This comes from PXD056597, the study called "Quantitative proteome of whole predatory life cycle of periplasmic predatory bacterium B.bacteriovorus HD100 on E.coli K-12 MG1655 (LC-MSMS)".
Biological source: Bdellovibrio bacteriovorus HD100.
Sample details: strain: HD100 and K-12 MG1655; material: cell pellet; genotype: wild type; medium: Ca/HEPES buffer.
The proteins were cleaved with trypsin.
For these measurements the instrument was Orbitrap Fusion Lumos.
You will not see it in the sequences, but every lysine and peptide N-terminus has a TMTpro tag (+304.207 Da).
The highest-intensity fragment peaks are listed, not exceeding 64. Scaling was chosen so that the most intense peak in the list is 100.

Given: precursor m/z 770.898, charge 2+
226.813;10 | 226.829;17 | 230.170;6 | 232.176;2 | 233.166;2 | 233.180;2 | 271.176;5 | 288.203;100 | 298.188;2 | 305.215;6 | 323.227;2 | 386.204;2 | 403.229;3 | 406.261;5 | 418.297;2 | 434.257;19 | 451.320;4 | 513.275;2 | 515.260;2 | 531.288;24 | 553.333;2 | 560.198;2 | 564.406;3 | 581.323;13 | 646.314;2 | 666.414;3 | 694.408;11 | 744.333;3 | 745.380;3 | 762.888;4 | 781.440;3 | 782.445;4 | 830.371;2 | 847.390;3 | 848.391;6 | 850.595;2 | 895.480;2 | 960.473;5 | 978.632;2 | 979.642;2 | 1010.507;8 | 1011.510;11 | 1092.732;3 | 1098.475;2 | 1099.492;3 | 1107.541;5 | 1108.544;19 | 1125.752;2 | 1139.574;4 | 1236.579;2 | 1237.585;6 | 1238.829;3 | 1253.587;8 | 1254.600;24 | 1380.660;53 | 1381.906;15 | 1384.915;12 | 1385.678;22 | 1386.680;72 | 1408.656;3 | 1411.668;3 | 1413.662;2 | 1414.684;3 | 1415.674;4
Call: EFLSNDQDIR
Chance of being right: 99%
Modifications: only the fixed ones; Elemental formula: C60[13C]7H106N16[15N]2O23; Calculated monoisotopic mass: 1539.7854 Da; Intensity explained: 40%; Cleavages seen: 8 of 9; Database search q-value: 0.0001; Organism: Bdellovibrio bacteriovorus; Neutral mass: 1539.781 Da; Residues whose order the peaks leave open: I9-R10
Marked peaks: 271.176: y2-NH3 | 288.203: y2 | 305.215: tag ion | 386.204: y3-NH3 | 403.229: y3 | 406.261: a1 | 434.257: b1 | 513.275: y4-H2O | 531.288: y4 | 553.333: a2 | 581.323: b2 | 646.314: y5 | 666.414: a3 | 694.408: b3 | 781.440: b4 | 847.390: y7 | 895.480: b5 | 960.473: y8 | 1010.507: b6 | 1107.541: y9 | 1236.579: b8-NH3 | 1253.587: b8